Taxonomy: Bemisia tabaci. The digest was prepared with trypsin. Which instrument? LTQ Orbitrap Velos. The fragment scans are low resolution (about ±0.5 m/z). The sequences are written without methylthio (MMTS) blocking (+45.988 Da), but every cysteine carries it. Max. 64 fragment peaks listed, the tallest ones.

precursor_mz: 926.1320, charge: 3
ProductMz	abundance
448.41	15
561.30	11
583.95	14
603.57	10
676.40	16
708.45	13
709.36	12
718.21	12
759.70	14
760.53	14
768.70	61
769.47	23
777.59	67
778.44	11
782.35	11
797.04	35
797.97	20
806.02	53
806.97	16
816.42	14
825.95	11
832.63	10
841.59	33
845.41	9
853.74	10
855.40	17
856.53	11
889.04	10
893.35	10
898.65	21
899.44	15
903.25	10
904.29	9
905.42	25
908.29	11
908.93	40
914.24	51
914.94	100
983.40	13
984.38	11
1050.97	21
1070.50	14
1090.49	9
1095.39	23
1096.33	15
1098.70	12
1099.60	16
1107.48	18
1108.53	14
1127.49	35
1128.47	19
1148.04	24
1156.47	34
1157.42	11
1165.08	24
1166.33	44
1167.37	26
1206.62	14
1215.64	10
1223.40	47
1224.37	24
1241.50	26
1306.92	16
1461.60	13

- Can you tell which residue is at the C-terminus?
  K, that is, lysine.

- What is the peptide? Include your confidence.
  HTGPGILSM(+15.99)ANAGPNTNGSQFFITTVK
Confidence: almost certain

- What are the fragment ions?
  561.30 y5, 855.40 y7, 983.40 y8, 1070.50 y9, 1127.49 y10, 1241.50 y11, 777.59 y14^2+, 806.02 y15^2+, 841.59 y16^2+, 898.65 y17^2+, 1050.97 y20^2+, 1107.48 y21^2+, 676.40 b7, 1095.39 b11, 1166.33 b12, 583.95 b12^2+, 1223.40 b13, 718.21 b15^2+, 768.70 b16^2+, 853.74 b18^2+, 1165.08 b23^2+, 1215.64 b24^2+, 816.42 b17-18^2+, 1206.62 b24-18^2+, 1156.47 b23-18^2+ or b23-17^2+, 856.53 y7 13C, 1096.33 b11 13C, 1128.47 y10 13C, 1167.37 b12 13C, 1224.37 b13 13C

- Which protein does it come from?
  Peptidyl-prolyl cis-trans isomerase (BEMITA_LOCUS5839, A0A7S5HG33), residues 140 to 166; it is shared, with other genes numbering 2.

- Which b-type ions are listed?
  b7, b11, b12, b13, b15, b16, b18, b23 and b24.

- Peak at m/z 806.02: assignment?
  Ion: y15^2+. m/z: 806.02. Corresponds to the last 15 residues (GPNTNGSQFFITTVK), charge 2+.

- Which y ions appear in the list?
  y5, y7, y8, y9, y10, y11, y14, y15, y16, y17, y20 and y21.